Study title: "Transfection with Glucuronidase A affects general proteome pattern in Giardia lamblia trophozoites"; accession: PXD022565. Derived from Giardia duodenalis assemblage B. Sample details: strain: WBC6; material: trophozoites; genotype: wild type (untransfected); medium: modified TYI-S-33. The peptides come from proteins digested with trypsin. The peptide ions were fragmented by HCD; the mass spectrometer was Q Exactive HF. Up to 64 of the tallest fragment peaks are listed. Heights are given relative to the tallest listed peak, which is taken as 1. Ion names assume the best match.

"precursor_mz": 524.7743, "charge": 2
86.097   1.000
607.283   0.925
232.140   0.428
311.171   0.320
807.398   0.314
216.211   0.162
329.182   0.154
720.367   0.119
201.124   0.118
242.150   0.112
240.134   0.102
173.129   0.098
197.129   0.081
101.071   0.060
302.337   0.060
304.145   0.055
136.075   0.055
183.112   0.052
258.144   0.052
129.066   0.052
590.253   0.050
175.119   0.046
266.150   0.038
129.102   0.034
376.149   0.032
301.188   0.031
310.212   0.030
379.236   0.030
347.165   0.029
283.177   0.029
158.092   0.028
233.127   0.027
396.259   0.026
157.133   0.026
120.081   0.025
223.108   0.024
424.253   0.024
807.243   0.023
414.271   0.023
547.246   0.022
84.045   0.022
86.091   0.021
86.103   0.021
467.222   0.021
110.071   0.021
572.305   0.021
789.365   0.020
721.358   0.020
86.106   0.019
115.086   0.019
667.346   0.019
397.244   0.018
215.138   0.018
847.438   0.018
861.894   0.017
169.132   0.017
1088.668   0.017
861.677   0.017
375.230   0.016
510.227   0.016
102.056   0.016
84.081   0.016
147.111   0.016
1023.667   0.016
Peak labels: Imm-L/I at 86.097, a2 at 101.071, b2 at 129.066, Imm-Y at 136.075, y1-NH3 at 158.092, int(IS-CO) at 173.129, y1 at 175.119, int(IS-H2O) at 183.112, int(IS) at 201.124, y2 at 232.140, b3 at 242.150, a4 at 301.188, y5++ at 304.145, b4-H2O at 311.171, b4 at 329.182, y3 at 347.165, int(PYD) at 376.149, b5-H2O at 424.253, y4 at 510.227, y5-NH3 at 590.253, y5 at 607.283, y6 at 720.367, y7 at 807.398
Possible sequences: {"GAISLPYDGR": 0.99}
Molecular formula: C46H73N13O15
Explained intensity: 77%
Cleavages seen: 8 of 9
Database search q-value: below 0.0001
Measured neutral mass: 1047.534 Da